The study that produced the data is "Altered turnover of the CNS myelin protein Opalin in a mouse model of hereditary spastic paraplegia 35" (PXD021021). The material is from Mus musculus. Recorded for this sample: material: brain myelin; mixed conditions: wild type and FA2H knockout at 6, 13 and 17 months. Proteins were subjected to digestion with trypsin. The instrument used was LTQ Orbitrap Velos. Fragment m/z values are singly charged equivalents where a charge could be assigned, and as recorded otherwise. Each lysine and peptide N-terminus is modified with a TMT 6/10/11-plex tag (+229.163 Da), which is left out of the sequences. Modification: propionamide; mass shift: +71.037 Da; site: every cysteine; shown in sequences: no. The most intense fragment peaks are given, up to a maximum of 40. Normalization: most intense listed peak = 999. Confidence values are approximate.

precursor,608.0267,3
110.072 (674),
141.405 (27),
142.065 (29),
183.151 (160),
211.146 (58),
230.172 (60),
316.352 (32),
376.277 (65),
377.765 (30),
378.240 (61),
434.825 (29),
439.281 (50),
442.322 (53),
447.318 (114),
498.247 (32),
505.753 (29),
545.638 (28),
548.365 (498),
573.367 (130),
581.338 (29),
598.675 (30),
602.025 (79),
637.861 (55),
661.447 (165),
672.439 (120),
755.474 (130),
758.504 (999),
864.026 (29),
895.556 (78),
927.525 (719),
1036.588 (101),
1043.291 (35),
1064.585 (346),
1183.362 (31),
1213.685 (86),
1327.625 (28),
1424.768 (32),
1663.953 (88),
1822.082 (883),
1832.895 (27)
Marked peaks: 758.504 y5+; 1822.082 p+; 927.525 b7+; 110.072 Imm-H; 548.365 y3+; 1064.585 b8+; 661.447 y4+; 183.151 internal PI-CO; 573.367 b3+; 755.474 b5+; 672.439 b4+; 447.318 y2+; 1036.588 a8+; 602.025 p-H2O+++; 895.556 y6+; 376.277 y1+; 230.172 whole tag; 211.146 internal PI; 637.861 b10++; 442.322 b2+; 439.281 y6-H2O++
Putative peptide: VIMVT(-h2o)GDHPITAK (favoured, 80%) / VIMVTGD(-h2o)HPITAK (outside chance, 10%)
The site of the modification is ambiguous.
Observed mass: 1821.058 Da